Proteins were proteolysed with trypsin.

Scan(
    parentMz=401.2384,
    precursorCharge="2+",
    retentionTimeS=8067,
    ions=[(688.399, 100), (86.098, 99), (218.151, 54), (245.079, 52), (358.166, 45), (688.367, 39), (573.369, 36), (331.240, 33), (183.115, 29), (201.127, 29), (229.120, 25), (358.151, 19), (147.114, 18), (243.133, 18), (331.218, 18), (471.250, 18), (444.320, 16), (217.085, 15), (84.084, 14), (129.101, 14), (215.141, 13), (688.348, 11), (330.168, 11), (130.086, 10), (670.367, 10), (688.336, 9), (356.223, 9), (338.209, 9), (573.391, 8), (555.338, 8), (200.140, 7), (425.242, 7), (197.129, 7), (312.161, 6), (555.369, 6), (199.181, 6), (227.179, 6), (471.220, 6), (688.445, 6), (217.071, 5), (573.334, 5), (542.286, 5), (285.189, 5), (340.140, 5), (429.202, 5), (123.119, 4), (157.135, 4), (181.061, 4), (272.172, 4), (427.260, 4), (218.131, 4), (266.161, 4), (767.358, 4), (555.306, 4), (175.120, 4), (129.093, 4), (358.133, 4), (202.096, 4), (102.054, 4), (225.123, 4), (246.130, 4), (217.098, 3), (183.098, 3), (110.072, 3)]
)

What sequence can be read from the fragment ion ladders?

Precursor m/z = 401.2384, charge = 2+, neutral mass = 800.462 Da.

The y-ion series, read from the C-terminus, with a start of 19.018 (water plus a proton):
y1 147.114: +128.096 = K
y2 218.151: +71.037 = A
y3 331.240: +113.089 = L/I
y4 444.320: +113.080 = L/I
y5 573.369: +129.049 = E
y6 688.399: +115.030 = D
Step from the final y ion to the whole peptide (MH+): 113.07 = L/I

We read the b series from the N-terminus, starting from a proton (1.007):
b2 229.120: +228.113 = a gap that fits D + L/I, or E + V, or M + P (order open)
b3 358.166: +129.046 = E
b4 471.250: +113.084 = L/I
(MH+ - H2O) less the final b ion: 312.21 = a gap consistent with R + R

Sequence matched: LDEILAK (theoretical mass 800.464 Da). Caveat: nothing in these steps tells L from I.

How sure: 90%
What each peak is: 84.084 = immonium K-NH3 | 86.098 = immonium L/I | 102.054 = immonium E | 129.101 = y1-H2O | 130.086 = y1-NH3 | 147.114 = y1 | 199.181 = IL-CO internal | 200.140 = y2-H2O | 201.127 = a2 | 215.141 = EI-CO internal | 217.085 = DE-CO internal | 218.151 = y2 | 225.123 = EI-H2O internal | 227.179 = IL internal | 229.120 = b2 | 243.133 = EI internal | 245.079 = DE internal | 330.168 = a3 | 331.240 = y3 | 338.209 = EIL-H2O internal | 356.223 = EIL internal | 358.166 = b3 | 427.260 = EILA internal | 444.320 = y4 | 471.250 = b4 | 555.369 = y5-H2O | 573.369 = y5 | 670.367 = y6-H2O | 688.399 = y6